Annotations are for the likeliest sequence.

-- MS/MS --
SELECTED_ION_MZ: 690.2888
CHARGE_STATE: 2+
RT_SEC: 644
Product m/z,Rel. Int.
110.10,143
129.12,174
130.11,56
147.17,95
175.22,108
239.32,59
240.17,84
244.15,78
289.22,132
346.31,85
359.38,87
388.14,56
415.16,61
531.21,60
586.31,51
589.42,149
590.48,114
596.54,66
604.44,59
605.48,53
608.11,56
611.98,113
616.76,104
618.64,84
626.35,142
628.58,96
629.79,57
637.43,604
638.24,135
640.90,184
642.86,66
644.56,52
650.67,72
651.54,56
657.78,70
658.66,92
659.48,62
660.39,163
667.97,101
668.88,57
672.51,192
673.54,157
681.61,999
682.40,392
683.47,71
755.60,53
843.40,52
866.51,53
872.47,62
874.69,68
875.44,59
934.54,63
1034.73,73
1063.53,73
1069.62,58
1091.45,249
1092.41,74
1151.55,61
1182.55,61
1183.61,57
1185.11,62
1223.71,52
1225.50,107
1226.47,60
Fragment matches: y1 (175.22); y2 (289.22); b3 (346.31); b4-H2O (415.16); y5 (660.39); parent-H2O^2 (681.61); a8 (934.54); a9 (1063.53); b9 (1091.45); b9+i (1092.41); y10-NH3 (1225.50); y10-NH3+i (1226.47)
Candidates:
- HGESTWNQENR plus a sodium ion in place of a proton (+21.982 Da), site not determined [0.90]
Source protein: Phosphoglycerate mutase 2 (PGAM2, P15259); Location: 11-21

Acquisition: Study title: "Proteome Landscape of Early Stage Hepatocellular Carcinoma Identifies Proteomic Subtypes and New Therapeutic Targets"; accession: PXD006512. The sample comes from Homo sapiens. The digesting enzyme was trypsin. Fragment spectra were generated by HCD and measured on Orbitrap Fusion. Expect fragment mass errors of up to 0.5 m/z.